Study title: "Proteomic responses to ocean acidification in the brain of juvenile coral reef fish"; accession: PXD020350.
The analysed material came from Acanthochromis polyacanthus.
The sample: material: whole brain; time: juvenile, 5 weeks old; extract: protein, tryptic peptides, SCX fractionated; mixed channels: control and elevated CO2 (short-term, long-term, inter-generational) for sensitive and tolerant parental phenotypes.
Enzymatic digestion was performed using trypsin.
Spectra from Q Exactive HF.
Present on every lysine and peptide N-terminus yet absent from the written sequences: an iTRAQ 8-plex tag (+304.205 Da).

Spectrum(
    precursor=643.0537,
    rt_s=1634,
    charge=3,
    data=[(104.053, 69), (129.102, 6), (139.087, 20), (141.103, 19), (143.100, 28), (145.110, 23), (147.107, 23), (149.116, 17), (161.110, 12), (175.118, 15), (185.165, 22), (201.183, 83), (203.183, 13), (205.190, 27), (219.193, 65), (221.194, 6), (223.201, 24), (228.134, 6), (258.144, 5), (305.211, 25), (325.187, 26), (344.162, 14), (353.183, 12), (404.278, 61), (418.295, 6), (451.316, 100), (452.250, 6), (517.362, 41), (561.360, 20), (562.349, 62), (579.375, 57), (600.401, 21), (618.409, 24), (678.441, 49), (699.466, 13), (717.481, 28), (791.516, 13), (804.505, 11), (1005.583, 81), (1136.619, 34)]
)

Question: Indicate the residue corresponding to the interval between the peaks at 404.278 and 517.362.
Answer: A difference of 113.084 is observed; it matches leucine or isoleucine (L/I), residue mass 113.084.

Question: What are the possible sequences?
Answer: VITVSSGGMLVQK
Est. probability: 0.99

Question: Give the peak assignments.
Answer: 104.05 (imm(M)), 228.13 (internal VQ), 305.21 (whole tag), 404.28 (b_1), 451.32 (y_1), 517.36 (b_2), 561.36 (y_2-H2O), 562.35 (y_2-NH3), 579.38 (y_2), 600.40 (b_3-H2O), 618.41 (b_3), 678.44 (y_3), 699.47 (b_4-H2O), 717.48 (b_4), 791.52 (y_4), 804.51 (b_5), 1005.58 (b_8), 1136.62 (b_9)

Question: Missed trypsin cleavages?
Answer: Zero.